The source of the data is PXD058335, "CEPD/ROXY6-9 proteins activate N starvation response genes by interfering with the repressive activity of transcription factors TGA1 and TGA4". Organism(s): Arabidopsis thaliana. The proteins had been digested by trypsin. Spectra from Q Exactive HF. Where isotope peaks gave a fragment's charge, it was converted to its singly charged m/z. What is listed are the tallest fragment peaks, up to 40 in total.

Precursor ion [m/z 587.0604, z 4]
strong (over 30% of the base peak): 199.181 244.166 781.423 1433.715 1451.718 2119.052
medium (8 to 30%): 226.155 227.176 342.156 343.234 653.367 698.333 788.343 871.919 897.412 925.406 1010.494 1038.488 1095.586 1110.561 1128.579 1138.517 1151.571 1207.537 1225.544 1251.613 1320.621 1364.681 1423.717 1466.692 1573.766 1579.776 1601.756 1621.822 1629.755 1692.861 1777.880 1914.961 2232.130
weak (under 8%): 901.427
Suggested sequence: IIGFHGFAGNHVNSIGAYFVPK
Chance of being right: 0.99
Mods: none
Molecular formula: C112H161N29O27
Calculated mass: 2344.2117 Da
Error: +0.4 ppm
From protein: Jacalin-related lectin 34 (JAL34, O04310)
Residues: 375-396
Protein's organism: Arabidopsis thaliana
Annotation:
244.166,y_2
343.234,y_3
653.367,y_5
781.423,y_7
1095.586,y_10
1914.961,y_18
2119.052,y_20
2232.130,y_21
227.176,b_2
1151.571,b_11
1364.681,b_13
1451.718,b_14
1621.822,b_16
1692.861,b_17
226.155,y_2-H2O
1433.715,b_14-H2O
199.181,a_2
1423.717,a_14
342.156,internal GFH